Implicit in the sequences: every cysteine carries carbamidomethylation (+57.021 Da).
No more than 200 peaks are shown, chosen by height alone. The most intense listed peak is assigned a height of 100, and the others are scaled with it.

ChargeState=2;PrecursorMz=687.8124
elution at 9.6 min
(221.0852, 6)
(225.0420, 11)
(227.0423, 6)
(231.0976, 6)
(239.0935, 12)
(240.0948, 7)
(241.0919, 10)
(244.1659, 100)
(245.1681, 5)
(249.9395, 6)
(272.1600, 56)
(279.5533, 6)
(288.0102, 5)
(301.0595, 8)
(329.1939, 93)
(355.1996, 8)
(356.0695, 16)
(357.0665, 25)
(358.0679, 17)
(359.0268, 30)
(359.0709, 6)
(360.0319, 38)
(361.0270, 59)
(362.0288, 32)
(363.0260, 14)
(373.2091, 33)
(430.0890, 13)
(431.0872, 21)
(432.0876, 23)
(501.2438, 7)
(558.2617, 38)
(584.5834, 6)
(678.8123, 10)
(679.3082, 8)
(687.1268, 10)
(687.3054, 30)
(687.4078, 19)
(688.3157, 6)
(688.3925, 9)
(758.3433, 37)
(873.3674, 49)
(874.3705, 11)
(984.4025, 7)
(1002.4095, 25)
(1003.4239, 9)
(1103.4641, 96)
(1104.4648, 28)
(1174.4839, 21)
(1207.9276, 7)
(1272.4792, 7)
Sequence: K[+72.0211]ATEDAEGGDGPR [leaning]
Precursor neutral mass: 1373.610 Da
Fragment matches: a2 at 244.1659 | b11 at 1103.4641 | y3 at 329.1939 | b2 at 272.1600 | y9 at 873.3674 | y6 at 558.2617 | y8 at 758.3433 | b3 at 373.2091 | b11 iso1 at 1104.4648 | y10 at 1002.4095 | y12 at 1174.4839 | y9 iso1 at 874.3705 | parent-18(2+) at 678.8123 | b3-18 at 355.1996 | parent-18(2+) iso1 at 679.3082 | y10-18 at 984.4025 | y5 at 501.2438 | int. TE at 231.0976 | a2 iso1 at 245.1681

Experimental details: The sample originates from Homo sapiens. The study asks whether the sirtuins SIRT1 and SIRT3 remove lysine lactylation (Kla) and which proteins they target. Proteins from wild-type, SIRT1 knockout and SIRT3 knockout HepG2 cells were digested, and lactylated or acetylated peptides were enriched with pan-specific antibodies and quantified. Recorded for this sample: strain: HepG2; material: cells; health: hepatoblastoma; genotype: SIRT1 knockout; extract: lysine lactylation peptide enrichment (pan anti-Kla). The enzyme used for digestion was trypsin. MS instrument: Q Exactive HF | fragmentation: HCD.